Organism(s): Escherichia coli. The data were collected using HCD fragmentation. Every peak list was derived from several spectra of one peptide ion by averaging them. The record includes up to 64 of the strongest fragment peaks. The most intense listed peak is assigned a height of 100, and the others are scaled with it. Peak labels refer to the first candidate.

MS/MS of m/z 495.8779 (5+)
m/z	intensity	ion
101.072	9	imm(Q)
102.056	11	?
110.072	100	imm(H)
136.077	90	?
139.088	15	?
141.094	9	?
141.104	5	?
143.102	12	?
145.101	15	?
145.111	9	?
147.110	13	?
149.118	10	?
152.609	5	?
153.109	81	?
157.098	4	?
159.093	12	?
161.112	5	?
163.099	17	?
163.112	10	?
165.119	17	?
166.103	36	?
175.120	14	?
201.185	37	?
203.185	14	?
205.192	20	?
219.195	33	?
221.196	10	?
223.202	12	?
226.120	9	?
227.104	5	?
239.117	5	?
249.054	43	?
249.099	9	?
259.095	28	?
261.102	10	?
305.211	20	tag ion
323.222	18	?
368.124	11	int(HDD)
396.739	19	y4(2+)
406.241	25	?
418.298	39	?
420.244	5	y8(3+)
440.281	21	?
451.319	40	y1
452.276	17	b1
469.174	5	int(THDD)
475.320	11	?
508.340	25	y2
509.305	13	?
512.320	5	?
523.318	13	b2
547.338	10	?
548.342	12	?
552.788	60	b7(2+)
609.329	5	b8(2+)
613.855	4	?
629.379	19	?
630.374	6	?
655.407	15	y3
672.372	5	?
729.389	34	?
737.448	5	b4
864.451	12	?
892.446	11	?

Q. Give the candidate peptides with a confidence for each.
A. (+304.21)-FALTHDDLPQLQHFGK(+304.21)
Match confidence: 99%

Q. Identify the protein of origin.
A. Pyridoxal phosphate phosphatase YbhA (ybhA, P21829), residues 158 to 173.

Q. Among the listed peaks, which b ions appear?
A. b1, b2, b4, b7 and b8.